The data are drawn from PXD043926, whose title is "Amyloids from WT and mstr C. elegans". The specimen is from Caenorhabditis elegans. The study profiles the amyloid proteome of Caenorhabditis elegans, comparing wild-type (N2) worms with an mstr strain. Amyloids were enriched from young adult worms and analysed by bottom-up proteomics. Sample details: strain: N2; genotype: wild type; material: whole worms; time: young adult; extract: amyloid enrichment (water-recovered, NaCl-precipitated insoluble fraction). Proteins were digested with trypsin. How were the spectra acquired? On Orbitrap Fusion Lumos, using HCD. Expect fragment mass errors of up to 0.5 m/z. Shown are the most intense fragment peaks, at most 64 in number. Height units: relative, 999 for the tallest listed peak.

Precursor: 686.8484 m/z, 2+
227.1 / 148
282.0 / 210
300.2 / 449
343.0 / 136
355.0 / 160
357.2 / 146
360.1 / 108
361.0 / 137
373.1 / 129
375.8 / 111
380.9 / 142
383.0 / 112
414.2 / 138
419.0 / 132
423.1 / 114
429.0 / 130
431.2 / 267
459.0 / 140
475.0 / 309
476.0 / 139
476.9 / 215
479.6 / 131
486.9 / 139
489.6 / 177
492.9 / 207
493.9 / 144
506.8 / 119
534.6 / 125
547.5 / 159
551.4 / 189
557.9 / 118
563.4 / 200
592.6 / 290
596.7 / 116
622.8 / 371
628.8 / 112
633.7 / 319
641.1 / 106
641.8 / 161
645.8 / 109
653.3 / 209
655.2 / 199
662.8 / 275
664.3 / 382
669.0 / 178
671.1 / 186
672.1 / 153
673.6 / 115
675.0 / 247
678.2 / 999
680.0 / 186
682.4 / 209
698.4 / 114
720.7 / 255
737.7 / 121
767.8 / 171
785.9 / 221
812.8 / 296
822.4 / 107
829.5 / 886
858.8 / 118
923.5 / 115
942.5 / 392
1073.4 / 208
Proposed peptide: GNQMLGNAHFRK (prob. 90%)
PTMs: none | Mass error: -0.5 ppm | Backbone bonds with an ion: 4 of 11 | Organism: Caenorhabditis elegans | Residues whose order the peaks leave open: G1-Q3, G6-H9, F10-K12
What each peak is: 829.5: y7 | 942.5: y8 | 300.2: b3 | 431.2: b4 | 923.5: b9 | 282.0: b3-H2O | 414.2: b4-NH3 | 678.2: parent-H2O++